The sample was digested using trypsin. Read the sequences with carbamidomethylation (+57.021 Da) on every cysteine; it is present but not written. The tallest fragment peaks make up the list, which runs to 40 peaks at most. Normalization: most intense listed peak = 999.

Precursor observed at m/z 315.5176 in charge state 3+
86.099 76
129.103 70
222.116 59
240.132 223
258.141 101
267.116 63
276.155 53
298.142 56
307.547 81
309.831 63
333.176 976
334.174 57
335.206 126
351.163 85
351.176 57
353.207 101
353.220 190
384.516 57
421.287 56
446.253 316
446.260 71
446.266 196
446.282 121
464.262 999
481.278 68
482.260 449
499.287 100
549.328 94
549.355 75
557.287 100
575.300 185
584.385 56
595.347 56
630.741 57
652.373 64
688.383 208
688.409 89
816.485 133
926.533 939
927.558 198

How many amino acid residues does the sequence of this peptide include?
8 amino acid residues.

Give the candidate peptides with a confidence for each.
  QKLELGEK - firm, 99%

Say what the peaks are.
86.099: imm(L/I), 129.103: y1-H2O, 240.132: b2-NH3, 258.141: y2-H2O, 276.155: y2, 333.176: y3, 335.206: b6²⁺, 353.220: b3-NH3, 446.260: y4, 481.278: b4-H2O, 482.260: b4-NH3, 499.287: b4, 557.287: y5-H2O, 575.300: y5, 595.347: b5-NH3, 652.373: b6-NH3, 688.383: y6, 816.485: y7